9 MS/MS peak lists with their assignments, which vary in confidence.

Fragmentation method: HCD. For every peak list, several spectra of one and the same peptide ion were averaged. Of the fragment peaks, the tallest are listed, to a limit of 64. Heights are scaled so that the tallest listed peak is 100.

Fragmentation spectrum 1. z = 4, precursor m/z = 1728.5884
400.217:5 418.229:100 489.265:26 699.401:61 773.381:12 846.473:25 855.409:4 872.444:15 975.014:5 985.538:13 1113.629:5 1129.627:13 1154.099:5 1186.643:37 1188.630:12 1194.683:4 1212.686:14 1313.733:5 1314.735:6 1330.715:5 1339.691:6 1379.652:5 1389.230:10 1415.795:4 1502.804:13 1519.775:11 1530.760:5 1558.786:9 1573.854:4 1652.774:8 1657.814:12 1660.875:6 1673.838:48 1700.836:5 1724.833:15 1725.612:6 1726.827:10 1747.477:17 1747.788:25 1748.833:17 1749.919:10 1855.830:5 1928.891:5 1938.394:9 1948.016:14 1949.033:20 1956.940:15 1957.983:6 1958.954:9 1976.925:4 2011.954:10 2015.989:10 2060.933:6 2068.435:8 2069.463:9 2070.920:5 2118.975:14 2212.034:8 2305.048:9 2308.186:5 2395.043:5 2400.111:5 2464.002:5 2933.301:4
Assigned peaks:
418.229: y4
489.265: y5 +A
699.401: y7 +PL
846.473: y8 +F
1129.627: y11 +PSV
1186.643: y12 +G
1314.735: y13 +K
1415.795: y14 +T
1502.804: y15 +S
1573.854: y16 +A
1660.875: y17 +S
1948.016: y20 +TVS
1519.775: y30(2+)
773.381: b7
872.444: b8 +V
985.538: b9 +L
1113.629: b10 +K
1212.686: b11 +V
1313.733: b12 +T
1558.786: b14 +NM
1673.838: b15 +D
1956.940: b18 +PAD
1855.830: b32(2+)
2068.435: b35(2+) +YFD
400.217: y4-18
1330.715: y27-17(2+)
855.409: b8-17
1194.683: b11-18
2212.034: b21-18
1928.891: b33-17(2+)
1949.033: y20 13C
Sequence: DTSKNQVVLKVTNMDPADTATYYC[Carbamidomethyl]ARDMIFNFYFDVWGQGTTVTVSSASTKGPSVFPLAPSSK - fairly high

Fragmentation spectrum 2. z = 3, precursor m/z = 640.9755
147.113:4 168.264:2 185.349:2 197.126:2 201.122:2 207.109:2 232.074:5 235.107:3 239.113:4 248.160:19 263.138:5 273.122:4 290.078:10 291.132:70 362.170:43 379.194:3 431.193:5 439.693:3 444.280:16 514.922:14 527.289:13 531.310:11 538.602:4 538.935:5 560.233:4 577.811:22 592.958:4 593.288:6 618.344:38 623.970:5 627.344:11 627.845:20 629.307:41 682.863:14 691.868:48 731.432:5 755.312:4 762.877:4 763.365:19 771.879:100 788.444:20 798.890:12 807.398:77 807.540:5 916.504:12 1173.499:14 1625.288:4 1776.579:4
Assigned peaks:
147.113: y1 +K
248.160: y2 +T
444.280: y4 +PV
531.310: y5 +S
618.344: y6 +S
731.432: y7 +L
788.444: y8 +G
916.504: y9 +Q
527.289: y10(2+) +H
577.811: y11(2+) +T
627.344: y12(2+) +V
691.868: y13(2+) +E
771.879: y14(2+) +C[Carbamidomethyl]
514.922: y14(3+)
807.398: y15(2+) +A
538.602: y15(3+)
682.863: y13-18(2+)
762.877: y14-18(2+)
763.365: y14-17(2+)
798.890: y15-17(2+)
197.126: internal-PV
201.122: internal-VT
232.074: internal-AC[Carbamidomethyl]
239.113: internal-TH
290.078: internal-C[Carbamidomethyl]E
538.935: y15(3+) 13C
Sequence: VY[Nitro]AC[Carbamidomethyl]EVTHQGLSSPVTK - high

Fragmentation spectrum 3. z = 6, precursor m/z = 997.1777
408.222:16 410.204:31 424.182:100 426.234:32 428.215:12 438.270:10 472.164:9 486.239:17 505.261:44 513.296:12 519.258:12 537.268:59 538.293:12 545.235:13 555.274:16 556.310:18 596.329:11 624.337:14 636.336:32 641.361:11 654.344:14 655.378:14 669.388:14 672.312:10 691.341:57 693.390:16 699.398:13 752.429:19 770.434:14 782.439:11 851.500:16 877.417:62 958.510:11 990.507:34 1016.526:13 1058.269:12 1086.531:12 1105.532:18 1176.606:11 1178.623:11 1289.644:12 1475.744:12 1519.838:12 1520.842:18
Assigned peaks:
505.261: y4
691.341: y5 +W
877.417: y6 +W
990.507: y7 +I
1105.532: y8 +D
1289.644: y10 +LA
1475.744: y11 +W
555.274: b6
654.344: b7 +V
782.439: b8 +K
424.182: b5-18
537.268: b6-18
636.336: b7-18
596.329: b12-18(2+)
1519.838: b15-17
428.215: internal-PTQT
486.239: internal-WLAD
513.296: internal-GWIR
545.235: internal-WDDK
1520.842: b15-17 13C
Sequence: ESGPALVKPTQTLTLTC[Carbamidomethyl]TFSGFSLSTAGMSVGWIRQPPGKALEWLADIWWDDKK - low

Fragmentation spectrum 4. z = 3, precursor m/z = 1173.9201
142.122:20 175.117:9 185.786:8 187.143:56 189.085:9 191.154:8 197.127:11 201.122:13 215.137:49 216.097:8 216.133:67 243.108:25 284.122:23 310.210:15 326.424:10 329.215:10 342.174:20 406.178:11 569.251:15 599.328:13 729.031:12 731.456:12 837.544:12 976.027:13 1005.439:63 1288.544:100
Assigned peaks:
175.117: y1 +R
406.178: y3 +C[Carbamidomethyl]A
569.251: y4 +Y
1005.439: y8
1288.544: y11 +PAD
215.137: b2 +LT
197.127: b2-18
310.210: b3-18
187.143: a2
189.085: internal-TS
201.122: internal-IS
216.097: internal-TN
216.133: internal-SK
243.108: internal-NQ
284.122: internal-DPA
329.215: internal-ISK
342.174: internal-NQV
Sequence: LTISKDTSKNQVVLKVTNM[Oxidation]DPADTATYYC[Carbamidomethyl]AR - low

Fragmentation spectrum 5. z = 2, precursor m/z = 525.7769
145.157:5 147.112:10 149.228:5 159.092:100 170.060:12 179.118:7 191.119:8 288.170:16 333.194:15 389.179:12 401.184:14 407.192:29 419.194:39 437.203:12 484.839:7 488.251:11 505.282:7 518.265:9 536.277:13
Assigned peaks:
147.112: y1 +K
333.194: y2 +W
159.092: immonium W
Sequence: EAK[Hex]VQWK - fairly high

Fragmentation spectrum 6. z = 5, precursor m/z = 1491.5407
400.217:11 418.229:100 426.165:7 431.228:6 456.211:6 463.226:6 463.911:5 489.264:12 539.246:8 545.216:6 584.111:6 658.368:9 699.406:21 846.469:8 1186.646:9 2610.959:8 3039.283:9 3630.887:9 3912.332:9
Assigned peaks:
418.229: y4
489.264: y5 +A
699.406: y7 +PL
1186.646: y12
658.368: b6
846.469: b8 +TS
400.217: y4-18
426.165: internal-YFD
431.228: internal-TSKN
456.211: internal-PADTA
Sequence: LTISKDTSKNQVVLKVTNMDPADTATYYC[Carbamidomethyl]ARDMIFNFYFDVWGQGTTVTVSSASTKGPSVFPLAPSSK - low

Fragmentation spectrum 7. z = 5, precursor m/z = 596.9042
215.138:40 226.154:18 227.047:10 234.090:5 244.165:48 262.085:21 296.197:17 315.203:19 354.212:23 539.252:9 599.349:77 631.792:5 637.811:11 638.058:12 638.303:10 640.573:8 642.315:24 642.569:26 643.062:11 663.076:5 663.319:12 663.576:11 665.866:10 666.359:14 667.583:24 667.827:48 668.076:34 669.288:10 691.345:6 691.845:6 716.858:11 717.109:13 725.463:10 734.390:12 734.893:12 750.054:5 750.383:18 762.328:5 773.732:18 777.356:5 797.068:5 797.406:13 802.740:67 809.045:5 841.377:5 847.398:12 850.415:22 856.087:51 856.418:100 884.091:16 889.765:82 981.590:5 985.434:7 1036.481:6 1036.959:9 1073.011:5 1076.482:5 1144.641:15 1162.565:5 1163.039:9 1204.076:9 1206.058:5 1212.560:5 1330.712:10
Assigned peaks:
244.165: y2 +PK
315.203: y3 +A
725.463: y7
981.590: y9 +QQ
1144.641: y10 +Y
1330.712: y11 +W
665.866: y11(2+)
734.390: y12(2+) +H
750.054: y19(3+)
773.732: y20(3+) +A
802.740: y21(3+) +S
856.087: y22(3+) +C[Carbamidomethyl]
889.765: y23(3+) +T
1162.565: b11
691.845: b13(2+) +GY
226.154: y2-18
296.197: b3-18
354.212: internal-QKP
666.359: y11(2+) 13C
734.893: y12(2+) 13C
856.418: y22(3+) 13C
Sequence: VTITC[Carbamidomethyl]SASSRVGYMHWYQQKPGKAPK - high

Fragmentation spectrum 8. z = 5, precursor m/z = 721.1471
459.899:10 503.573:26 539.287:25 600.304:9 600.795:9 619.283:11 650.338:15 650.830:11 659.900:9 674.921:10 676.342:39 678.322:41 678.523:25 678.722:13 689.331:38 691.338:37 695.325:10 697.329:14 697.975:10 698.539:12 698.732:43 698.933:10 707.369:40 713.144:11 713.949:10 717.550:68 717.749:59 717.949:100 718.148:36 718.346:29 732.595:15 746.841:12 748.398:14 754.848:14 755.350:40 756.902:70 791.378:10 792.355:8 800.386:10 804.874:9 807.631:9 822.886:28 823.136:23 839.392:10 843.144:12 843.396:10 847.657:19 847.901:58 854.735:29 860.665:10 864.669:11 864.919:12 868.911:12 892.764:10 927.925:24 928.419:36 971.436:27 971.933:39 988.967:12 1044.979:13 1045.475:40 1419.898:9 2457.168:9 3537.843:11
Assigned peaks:
539.287: y4
676.342: y5 +H
791.378: y6 +N[Deamidated]
928.419: y7 +H
755.350: y12(2+)
804.874: y13(2+) +V
619.283: y15(3+) +C[Carbamidomethyl]S
971.933: y16(2+) +S
1045.475: y17(2+) +F
697.329: y17(3+)
678.322: y28(5+)
698.539: y29(5+) +T
650.338: b11(2+)
707.369: b12(2+) +N
756.902: b13(2+) +V
746.841: y12-17(2+)
839.392: y14-18(2+)
748.398: b13-17(2+)
988.967: b17-17(2+)
717.550: parent-18(5+)
717.749: parent-17(5+)
650.830: b11(2+) 13C
678.523: y28(5+) 13C
678.722: y28(5+) 13C2
698.732: y29(5+) 13C
698.933: y29(5+) 13C2
717.949: parent-17(5+) 13C
718.148: parent-17(5+) 13C2
718.346: parent-17(5+) 13C3
Sequence: LTVDKSRWQQGNVFSC[Carbamidomethyl]SVMHEALHN[Deamidated]HYTQK - fairly high

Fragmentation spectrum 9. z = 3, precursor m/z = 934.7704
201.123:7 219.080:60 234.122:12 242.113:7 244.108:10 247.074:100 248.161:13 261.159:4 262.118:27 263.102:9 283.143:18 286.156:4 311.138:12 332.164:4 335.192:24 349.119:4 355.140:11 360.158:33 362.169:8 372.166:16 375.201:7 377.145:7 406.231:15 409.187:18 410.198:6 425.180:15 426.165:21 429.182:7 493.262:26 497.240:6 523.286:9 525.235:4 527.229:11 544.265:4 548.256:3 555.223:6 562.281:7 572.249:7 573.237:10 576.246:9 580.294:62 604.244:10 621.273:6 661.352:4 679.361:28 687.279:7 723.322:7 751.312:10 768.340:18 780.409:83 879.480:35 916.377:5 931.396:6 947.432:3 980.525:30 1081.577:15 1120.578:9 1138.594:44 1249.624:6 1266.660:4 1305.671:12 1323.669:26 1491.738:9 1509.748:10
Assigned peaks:
248.161: y2 +TK
335.192: y3 +S
406.231: y4 +A
493.262: y5 +S
580.294: y6 +S
679.361: y7 +V
780.409: y8 +T
879.480: y9 +V
980.525: y10 +T
1081.577: y11 +T
1138.594: y12 +G
1266.660: y13 +Q
1323.669: y14 +G
1509.748: y15 +W
247.074: b2 +DM
360.158: b3 +I
562.281: y6-18
661.352: y7-18
1120.578: y12-18
1249.624: y13-17
1305.671: y14-18
1491.738: y15-18
604.244: b5-18
751.312: b6-18
219.080: a2
332.164: a3
201.123: internal-TV
244.108: internal-WG
261.159: internal-IF
263.102: internal-FN[Deamidated]
283.143: internal-FY-28
286.156: internal-VW
311.138: internal-FY
362.169: internal-FDV
372.166: internal-WGQ
426.165: internal-N[Deamidated]FY
429.182: internal-WGQG
525.235: internal-YFDV
548.256: internal-FDVW
573.237: internal-FN[Deamidated]FY
Sequence: DMIFN[Deamidated]FYFDVWGQGTTVTVSSASTK - low; DMIFNFYFDVWGQ[Deamidated]GTTVTVSSASTK - low
These differ only in where the modification sits.